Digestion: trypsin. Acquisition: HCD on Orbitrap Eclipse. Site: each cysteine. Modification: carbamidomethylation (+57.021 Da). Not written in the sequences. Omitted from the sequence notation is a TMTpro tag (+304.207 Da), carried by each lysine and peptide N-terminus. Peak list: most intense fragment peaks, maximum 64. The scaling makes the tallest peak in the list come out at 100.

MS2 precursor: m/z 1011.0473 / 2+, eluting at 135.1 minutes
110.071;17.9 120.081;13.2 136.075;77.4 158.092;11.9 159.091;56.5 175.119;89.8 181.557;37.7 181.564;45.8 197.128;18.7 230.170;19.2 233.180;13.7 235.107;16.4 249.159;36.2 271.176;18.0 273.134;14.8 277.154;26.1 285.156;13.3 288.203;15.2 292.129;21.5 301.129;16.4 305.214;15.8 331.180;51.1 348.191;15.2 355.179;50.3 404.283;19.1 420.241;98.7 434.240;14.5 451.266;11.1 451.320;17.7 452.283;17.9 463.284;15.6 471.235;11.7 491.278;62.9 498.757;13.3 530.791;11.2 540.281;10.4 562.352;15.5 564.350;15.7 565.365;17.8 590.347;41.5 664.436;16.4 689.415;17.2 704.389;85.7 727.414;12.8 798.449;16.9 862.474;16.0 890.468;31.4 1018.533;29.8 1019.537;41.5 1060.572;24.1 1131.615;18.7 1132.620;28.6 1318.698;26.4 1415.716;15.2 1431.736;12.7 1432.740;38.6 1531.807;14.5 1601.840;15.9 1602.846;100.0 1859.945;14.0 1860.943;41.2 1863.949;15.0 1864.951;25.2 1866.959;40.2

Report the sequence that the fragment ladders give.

At charge 2+, a precursor m/z of 1011.0473 gives a neutral mass of 2020.080 Da.

The y ions, taken from the C-terminus, build up from water plus a proton (19.018):
y1 175.119: +156.101 = R
y2 288.203: +113.084 = L/I
y3 451.266: +163.063 = Y
y4 564.350: +113.084 = L/I
y5 727.414: +163.064 = Y
y6 798.449: +71.035 = A
y8 1018.533: +220.084 = perhaps G + Y (order unknown)
y9 1131.615: +113.082 = L/I
y11 1431.736: +300.121 = perhaps H + Y, or N + W (order unknown)
y13 1601.840: +170.104 = perhaps A + V, or G + L/I (order unknown)
How far from the last y ion to MH+? 419.25 = D with the terminal +304.21

Series: b; read from: N-terminus; start: a proton (1.007):
b1 420.241: +419.234 = D with the terminal +304.21
b2 491.278: +71.037 = A
b3 590.347: +99.069 = V
b4 704.389: +114.042 = N
b5 890.468: +186.079 = W
b7 1060.572: +170.104 = perhaps A + V, or G + L/I (order unknown)

From b 1060.572, y 1018.533 and the neutral mass: 57.01 = G
From b 1060.572, y 798.449 and the neutral mass: 163.07 = Y

Sequence matched: DAVNWLGYAYLYIR (theoretical mass 2020.074 Da). Note that the steps do not separate L from I.

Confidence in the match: secure, 99%
Marked peaks:
| m/z | ion |
|---|---|
| 136.075 | immonium Y |
| 158.092 | y1-NH3 |
| 159.091 | immonium W |
| 175.119 | y1 |
| 235.107 | int. YA |
| 249.159 | int. YL-CO |
| 271.176 | y2-NH3 |
| 273.134 | int. NW-CO |
| 277.154 | int. YL |
| 285.156 | int. AVN |
| 288.203 | y2 |
| 292.129 | int. GYA |
| 301.129 | int. NW |
| 305.214 | whole tag |
| 348.191 | int. AYL |
| 420.241 | b1 |
| 434.240 | y3-NH3 |
| 451.266 | y3 |
| 463.284 | a2 |
| 471.235 | int. AVNW |
| 491.278 | b2 |
| 562.352 | a3 |
| 564.350 | y4 |
| 590.347 | b3 |
| 704.389 | b4 |
| 727.414 | y5 |
| 798.449 | y6 |
| 862.474 | a5 |
| 890.468 | b5 |
| 1018.533 | y8 |
| 1060.572 | b7 |
| 1131.615 | y9 |
| 1431.736 | y11 |
| 1601.840 | y13 |